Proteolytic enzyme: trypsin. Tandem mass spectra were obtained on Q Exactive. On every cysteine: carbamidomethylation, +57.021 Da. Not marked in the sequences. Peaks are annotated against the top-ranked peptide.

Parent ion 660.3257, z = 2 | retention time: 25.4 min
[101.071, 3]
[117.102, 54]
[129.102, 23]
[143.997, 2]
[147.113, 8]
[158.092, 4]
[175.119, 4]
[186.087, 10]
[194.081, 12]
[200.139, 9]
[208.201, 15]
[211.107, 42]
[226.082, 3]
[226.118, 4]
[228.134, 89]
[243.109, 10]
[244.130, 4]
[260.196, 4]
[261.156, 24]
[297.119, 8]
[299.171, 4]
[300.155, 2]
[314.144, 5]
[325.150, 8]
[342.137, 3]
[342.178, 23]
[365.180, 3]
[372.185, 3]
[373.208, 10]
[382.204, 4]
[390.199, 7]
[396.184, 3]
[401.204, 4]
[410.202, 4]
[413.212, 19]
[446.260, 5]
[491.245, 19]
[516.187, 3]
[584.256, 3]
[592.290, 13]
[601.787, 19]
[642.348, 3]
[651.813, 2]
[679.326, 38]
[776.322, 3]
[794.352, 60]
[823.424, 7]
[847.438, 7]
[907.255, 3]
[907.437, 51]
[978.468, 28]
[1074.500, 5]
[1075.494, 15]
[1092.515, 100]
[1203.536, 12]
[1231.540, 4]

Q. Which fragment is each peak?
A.
| m/z | ion |
|---|---|
| 147.113 | y1 |
| 261.156 | y2 |
| 390.199 | y3 |
| 491.245 | y4 |
| 592.290 | y5 |
| 679.326 | y6 |
| 794.352 | y7 |
| 907.437 | y8 |
| 978.468 | y9 |
| 1092.515 | y10 |
| 228.134 | b2 |
| 342.178 | b3 |
| 413.212 | b4 |
| 129.102 | y1-H2O |
| 244.130 | y2-NH3 |
| 372.185 | y3-H2O |
| 1074.500 | y10-H2O |
| 1075.494 | y10-NH3 |
| 1203.536 | y11-NH3 |
| 601.787 | y11-H2O^2+ |
| 211.107 | b2-NH3 |
| 325.150 | b3-NH3 |
| 396.184 | b4-NH3 |
| 200.139 | a2 |
| 651.813 | precursor-NH3^2+ |
| 158.092 | NA-CO internal |
| 186.087 | NA internal |
| 243.109 | QN internal |
| 299.171 | NAL internal |
| 300.155 | ALD internal |
| 314.144 | QNA internal |
| 101.071 | Imm-Q |

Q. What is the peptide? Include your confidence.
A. VQNALDSTTENK [very strong]

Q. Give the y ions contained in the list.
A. y1, y2, y3, y4, y5, y6, y7, y8, y9 and y10.